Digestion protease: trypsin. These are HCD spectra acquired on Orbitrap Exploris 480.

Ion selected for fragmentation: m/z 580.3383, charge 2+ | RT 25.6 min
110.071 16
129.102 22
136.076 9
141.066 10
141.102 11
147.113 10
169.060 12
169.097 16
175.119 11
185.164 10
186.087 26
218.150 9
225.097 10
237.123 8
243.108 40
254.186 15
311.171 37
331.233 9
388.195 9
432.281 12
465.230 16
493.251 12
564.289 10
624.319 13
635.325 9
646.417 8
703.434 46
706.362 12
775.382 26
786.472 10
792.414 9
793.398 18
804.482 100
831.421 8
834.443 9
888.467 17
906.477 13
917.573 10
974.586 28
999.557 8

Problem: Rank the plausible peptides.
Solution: ANGLTGTLTLAK [99%]

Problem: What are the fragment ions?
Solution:
147.113 → y1
218.150 → y2
331.233 → y3
432.281 → y4
646.417 → y6
703.434 → y7
804.482 → y8
917.573 → y9
974.586 → y10
186.087 → b2
243.108 → b3
129.102 → y1-H2O
786.472 → y8-H2O
169.060 → b2-NH3
225.097 → b3-H2O

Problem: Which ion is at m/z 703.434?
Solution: The annotation at m/z 703.434 is y7, which stands for the last 7 residues (GTLTLAK), charge 1+.

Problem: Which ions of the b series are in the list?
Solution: b2 and b3.

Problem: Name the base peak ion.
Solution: Ion y8 is the peak at m/z 804.482: the last 8 residues (TGTLTLAK), charge 1+.